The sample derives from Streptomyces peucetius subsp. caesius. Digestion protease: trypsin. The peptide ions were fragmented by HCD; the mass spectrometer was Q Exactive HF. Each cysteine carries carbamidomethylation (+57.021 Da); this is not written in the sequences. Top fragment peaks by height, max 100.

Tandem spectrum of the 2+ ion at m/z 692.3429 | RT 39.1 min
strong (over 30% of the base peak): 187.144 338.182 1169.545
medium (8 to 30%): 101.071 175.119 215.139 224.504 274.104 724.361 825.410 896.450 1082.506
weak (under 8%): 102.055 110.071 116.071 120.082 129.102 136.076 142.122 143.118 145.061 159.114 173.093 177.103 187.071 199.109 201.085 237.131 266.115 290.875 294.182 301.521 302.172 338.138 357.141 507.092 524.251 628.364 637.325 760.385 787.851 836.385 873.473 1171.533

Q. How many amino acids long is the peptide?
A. Residues: 13.

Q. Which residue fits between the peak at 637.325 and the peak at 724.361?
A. Observed difference: 87.036. Matching residue: serine (S). Residue mass: 87.032.

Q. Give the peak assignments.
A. y1 at 175.119, y2 at 338.182, y4 at 524.251, y5 at 637.325, y6 at 724.361, y7 at 825.410, y8 at 896.450, y10 at 1082.506, y11 at 1169.545, b2 at 215.139, b3 at 302.172, a2 at 187.144, int(SG) at 145.061, int(AT) at 173.093, int(GE) at 187.071, int(EA) at 201.085, int(SGE) at 274.104, imm(E) at 102.055, imm(Y) at 136.076

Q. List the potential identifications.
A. TLSGEATSLADYR
Reliability: firm

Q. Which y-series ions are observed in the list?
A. y1, y2, y4, y5, y6, y7, y8, y10 and y11.

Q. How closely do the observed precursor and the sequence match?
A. The theoretical value, m/z 692.3412, yields a relative error of +2.5 ppm.

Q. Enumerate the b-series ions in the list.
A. b2 and b3.